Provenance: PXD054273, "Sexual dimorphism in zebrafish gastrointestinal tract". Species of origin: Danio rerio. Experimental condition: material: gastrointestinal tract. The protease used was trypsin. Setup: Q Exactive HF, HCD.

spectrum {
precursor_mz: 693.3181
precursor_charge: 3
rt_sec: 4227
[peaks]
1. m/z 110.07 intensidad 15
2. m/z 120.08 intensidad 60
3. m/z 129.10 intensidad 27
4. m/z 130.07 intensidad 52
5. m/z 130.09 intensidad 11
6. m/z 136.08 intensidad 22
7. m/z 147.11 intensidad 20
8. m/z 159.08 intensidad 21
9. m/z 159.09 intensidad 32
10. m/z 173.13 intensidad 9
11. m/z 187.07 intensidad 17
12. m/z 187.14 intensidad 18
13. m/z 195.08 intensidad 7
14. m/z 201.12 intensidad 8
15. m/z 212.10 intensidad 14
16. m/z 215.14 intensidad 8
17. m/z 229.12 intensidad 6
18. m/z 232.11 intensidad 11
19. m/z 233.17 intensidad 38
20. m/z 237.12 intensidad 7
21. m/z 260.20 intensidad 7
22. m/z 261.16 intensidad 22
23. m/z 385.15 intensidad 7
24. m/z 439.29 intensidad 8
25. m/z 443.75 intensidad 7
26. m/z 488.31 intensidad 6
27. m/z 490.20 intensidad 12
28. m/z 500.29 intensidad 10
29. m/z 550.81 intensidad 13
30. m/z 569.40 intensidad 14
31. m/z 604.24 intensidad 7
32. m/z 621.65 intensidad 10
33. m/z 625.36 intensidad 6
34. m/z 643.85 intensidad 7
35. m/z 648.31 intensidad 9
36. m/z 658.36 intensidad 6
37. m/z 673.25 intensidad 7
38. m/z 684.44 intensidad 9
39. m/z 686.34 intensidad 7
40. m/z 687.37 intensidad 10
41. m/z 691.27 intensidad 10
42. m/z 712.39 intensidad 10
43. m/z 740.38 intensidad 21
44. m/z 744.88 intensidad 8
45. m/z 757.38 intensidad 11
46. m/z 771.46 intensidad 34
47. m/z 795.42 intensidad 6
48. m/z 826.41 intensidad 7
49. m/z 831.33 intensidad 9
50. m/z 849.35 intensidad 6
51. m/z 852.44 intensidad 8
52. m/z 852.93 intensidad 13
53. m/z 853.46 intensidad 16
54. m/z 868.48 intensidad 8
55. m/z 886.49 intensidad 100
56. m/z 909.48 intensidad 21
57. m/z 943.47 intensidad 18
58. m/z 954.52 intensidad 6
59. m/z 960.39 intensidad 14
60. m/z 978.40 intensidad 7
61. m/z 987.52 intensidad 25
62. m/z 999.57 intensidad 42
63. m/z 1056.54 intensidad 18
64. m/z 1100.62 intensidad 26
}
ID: DAESGYDNGIIWATWHSR
Confidence in the match: 0.90
PTMs: none | Formula: C92H128N26O30 | Error: +1.7 ppm | Share of listed intensity explained: 16%
Ions assigned: Imm-H = 110.07 | Imm-Y = 136.08 | a2 = 159.08 | Imm-W = 159.09 | b2 = 187.07 | y5 = 686.34 | y6 = 757.38 | y7 = 943.47 | y8 = 1056.54